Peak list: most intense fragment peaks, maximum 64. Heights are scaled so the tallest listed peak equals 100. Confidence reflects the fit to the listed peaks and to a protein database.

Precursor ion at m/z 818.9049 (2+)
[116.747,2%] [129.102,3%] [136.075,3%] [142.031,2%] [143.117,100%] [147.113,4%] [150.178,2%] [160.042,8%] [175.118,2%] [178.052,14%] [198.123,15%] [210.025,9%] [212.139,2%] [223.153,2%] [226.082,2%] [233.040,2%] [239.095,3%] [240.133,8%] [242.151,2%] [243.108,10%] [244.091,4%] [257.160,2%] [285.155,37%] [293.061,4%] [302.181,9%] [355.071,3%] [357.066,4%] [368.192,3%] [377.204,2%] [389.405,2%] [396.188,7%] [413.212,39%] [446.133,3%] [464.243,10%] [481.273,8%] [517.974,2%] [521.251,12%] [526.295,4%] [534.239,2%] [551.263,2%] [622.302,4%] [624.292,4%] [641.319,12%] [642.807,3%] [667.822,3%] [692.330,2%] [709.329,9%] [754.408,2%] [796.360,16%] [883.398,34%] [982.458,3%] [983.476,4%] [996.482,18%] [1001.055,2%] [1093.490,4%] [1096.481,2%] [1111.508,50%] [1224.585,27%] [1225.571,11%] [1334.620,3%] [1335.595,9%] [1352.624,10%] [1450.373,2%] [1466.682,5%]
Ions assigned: 147.113 [y1 +K] | 377.204 [y3 +TE] | 464.243 [y4 +S] | 521.251 [y5 +G] | 622.302 [y6 +T] | 709.329 [y7 +S] | 796.360 [y8 +S] | 883.398 [y9 +S] | 996.482 [y10 +L] | 1111.508 [y11 +D] | 1224.585 [y12 +I] | 1466.682 [y14 +NQ] | 285.155 [b2 +(cam)-IN] | 413.212 [b3 +Q] | 526.295 [b4 +I] | 641.319 [b5 +D] | 754.408 [b6 +L] | 129.102 [y1-18] | 1093.490 [y11-18] | 1334.620 [y13-18] | 667.822 [y13-18^2] | 396.188 [b3-17] | 624.292 [b5-17] | 143.117 [a1] | 257.160 [a2] | 242.151 [internal QI] | 243.108 [internal NQ]
Peptide candidates: {"(cam)-INQIDLSSSTGSTEK": 0.85}
Mods: carbamidomethylation on the N-terminus
Monoisotopic mass: 1635.7952 Da
Precursor error: +0.1 ppm
Explained intensity: 71%
From protein: Uncharacterized protein (DDB_G0268140, Q55FF2)
Species: Dictyostelium discoideum
Neutral mass: 1635.795 Da
Stretches of unproven order: T13-E14

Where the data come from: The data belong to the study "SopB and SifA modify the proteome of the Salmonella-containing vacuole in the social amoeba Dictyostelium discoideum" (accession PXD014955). Species listed for the study: Dictyostelium discoideum and Salmonella enterica subsp. enterica serovar Typhimurium str. 14028S. Conditions of this sample: fraction: gel slice 1. The protease here was trypsin. MS/MS on Q Exactive, fragmentation by HCD.